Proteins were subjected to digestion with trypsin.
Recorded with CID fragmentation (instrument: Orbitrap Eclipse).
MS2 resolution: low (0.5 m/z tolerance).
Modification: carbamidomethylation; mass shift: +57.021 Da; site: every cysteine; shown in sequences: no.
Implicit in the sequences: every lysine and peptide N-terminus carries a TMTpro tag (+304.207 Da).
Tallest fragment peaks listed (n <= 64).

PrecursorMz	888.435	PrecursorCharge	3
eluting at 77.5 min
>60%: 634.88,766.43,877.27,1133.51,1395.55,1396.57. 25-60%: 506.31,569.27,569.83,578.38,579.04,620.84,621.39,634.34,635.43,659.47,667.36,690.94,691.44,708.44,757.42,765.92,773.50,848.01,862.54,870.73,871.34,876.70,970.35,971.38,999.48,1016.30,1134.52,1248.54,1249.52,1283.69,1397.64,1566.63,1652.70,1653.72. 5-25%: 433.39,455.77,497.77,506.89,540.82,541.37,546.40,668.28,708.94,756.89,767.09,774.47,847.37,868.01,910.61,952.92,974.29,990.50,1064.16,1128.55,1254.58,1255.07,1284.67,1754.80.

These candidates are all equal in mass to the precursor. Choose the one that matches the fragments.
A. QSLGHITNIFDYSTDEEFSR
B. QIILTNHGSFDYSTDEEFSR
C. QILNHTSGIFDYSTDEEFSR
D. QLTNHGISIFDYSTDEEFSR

The peptide is QILNHTSGIFDYSTDEEFSR (C). Totals of matched b and y ions: 14 for A, 13 for B, 20 for C and 13 for D.

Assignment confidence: 99%
Ions assigned: 433.39 = b1, 455.77 = b5++, 506.31 = b6++, 546.40 = b2, 578.38 = b8++, 634.88 = b9++, 659.47 = b3, 667.36 = y5, 668.28 = y5 isotope, 708.44 = b10++, 756.89 = b11-H2O++, 765.92 = b11++, 773.50 = b4, 774.47 = b4 isotope, 847.37 = b12++, 877.27 = y15++, 910.61 = b5, 970.35 = y8, 971.38 = y8 isotope, 999.48 = b15++, 1133.51 = y9, 1134.52 = y9 isotope, 1248.54 = y10, 1249.52 = y10 isotope, 1395.55 = y11, 1652.70 = y14